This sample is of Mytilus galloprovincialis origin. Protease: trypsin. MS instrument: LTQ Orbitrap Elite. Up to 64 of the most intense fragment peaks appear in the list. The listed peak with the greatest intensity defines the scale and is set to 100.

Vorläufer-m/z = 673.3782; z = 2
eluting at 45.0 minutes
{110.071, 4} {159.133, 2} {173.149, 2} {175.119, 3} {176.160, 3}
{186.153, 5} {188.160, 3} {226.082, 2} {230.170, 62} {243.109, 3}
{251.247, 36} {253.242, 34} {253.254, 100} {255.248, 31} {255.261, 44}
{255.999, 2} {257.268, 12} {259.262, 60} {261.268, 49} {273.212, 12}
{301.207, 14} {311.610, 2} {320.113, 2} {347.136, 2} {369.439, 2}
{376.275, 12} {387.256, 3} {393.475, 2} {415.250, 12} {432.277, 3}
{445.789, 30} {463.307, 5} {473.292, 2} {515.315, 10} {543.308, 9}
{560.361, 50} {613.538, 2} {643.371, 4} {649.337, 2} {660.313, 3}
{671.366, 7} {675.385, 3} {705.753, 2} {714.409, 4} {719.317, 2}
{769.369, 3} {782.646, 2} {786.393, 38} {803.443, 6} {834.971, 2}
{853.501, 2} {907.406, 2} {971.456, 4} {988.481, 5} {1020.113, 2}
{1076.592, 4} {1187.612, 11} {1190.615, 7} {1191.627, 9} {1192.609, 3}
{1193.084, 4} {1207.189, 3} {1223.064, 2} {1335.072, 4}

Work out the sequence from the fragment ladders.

The precursor is at m/z 673.3782, its charge is 2+, and its neutral mass is 1344.742 Da.

y ladder, read from the C-terminal end, beginning with water plus a proton (19.018):
y1 376.275: +357.257 = K(+229.16)
y2 463.307: +87.032 = S
y3 560.361: +97.054 = P
y4 675.385: +115.024 = D
y5 803.443: +128.058 = Q
Remaining mass between the last y ion and MH+: 542.31 = a gap, left open

Start at 1.007 (a proton) and follow the b series from the N-terminus:
b1 301.207: +300.200 = A with the terminal +229.16
b2 415.250: +114.043 = N
b3 543.308: +128.058 = Q
b4 671.366: +128.058 = Q
b5 786.393: +115.027 = D
Whole peptide (MH+, less water) minus the last b ion: 541.35 = a gap, left open

Peptide matched to the spectrum: (tmt)-ANQQDPSK(tmt), computed mass 1344.740 Da.

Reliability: 0.99
Peak assignments:
m/z 376.275: y1
m/z 463.307: y2
m/z 560.361: y3
m/z 675.385: y4
m/z 803.443: y5
m/z 301.207: b1
m/z 415.250: b2
m/z 543.308: b3
m/z 671.366: b4
m/z 786.393: b5
m/z 769.369: b5-NH3
m/z 273.212: a1
m/z 387.256: a2
m/z 515.315: a3
m/z 643.371: a4
m/z 230.170: whole tag